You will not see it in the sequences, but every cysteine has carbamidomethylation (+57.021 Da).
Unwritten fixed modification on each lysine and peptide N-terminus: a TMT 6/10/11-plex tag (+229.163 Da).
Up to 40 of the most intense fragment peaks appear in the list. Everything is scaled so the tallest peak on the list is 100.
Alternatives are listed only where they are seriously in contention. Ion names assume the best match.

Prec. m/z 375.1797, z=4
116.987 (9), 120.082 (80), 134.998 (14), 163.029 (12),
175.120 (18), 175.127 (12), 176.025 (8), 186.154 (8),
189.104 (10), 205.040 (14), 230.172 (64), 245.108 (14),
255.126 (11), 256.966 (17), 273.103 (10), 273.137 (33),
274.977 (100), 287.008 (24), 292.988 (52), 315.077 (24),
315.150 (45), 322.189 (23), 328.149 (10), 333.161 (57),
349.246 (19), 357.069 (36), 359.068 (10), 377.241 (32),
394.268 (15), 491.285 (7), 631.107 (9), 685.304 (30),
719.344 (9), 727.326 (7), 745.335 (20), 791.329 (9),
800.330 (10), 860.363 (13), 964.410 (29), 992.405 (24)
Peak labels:
mz,ion
175.120,y1
322.189,y2
860.363,y7
377.241,b1
491.285,b2
791.329,b4
992.405,b6
349.246,a1
964.410,a6
120.082,F immonium
230.172,cleaved tag
Interpretation: FNFDSNALFR, carrying a calcium ion in place of two protons (+37.947 Da) at an undetermined site (90%)
Protein: Succinate--CoA ligase [ADP-forming] subunit beta (sucC, Q0KE75); Protein positions: 216-225; Species: Cupriavidus necator

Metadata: Sample source (organism): Cupriavidus necator H16. The proteins underwent trypsin digestion. Data were collected on Q Exactive. The software merged each recognised isotope cluster into one peak at charge 1.